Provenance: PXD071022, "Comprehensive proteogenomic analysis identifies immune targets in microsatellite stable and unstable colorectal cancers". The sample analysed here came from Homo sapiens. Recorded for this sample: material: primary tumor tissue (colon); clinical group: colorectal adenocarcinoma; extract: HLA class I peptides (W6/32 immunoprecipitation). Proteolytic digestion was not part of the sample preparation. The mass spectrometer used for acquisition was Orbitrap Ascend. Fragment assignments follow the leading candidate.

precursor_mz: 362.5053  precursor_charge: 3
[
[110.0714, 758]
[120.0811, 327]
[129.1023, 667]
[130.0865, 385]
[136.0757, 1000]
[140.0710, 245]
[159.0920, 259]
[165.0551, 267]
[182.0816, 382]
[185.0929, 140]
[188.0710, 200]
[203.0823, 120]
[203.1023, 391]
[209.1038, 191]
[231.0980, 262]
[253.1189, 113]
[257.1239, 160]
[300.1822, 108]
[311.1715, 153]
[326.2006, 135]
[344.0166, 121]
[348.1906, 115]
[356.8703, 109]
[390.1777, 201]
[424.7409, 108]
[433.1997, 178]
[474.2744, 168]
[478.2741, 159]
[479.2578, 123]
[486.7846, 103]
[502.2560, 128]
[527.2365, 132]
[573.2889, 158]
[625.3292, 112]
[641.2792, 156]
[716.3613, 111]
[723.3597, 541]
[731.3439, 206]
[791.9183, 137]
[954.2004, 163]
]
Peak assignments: 182.0816 [y1+], 253.1189 [y2+], 390.1777 [y3+], 527.2365 [y4+], 641.2792 [y5+], 203.1023 [b2+], 433.1997 [y7-H2O++], 185.0929 [b2-H2O+], 502.2560 [LNHH internal], 110.0714 [imm(H)], 136.0757 [imm(Y)]
Candidate: TTELNHHAY
ID confidence: 99%
Lower-ranked matches: n/a
Mods: none
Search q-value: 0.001
From protein: Mitochondrial Rho GTPase 1 (RHOT1, Q8IXI2)
Observed mass: 1084.494 Da
Residues whose order the peaks leave open: E3-L4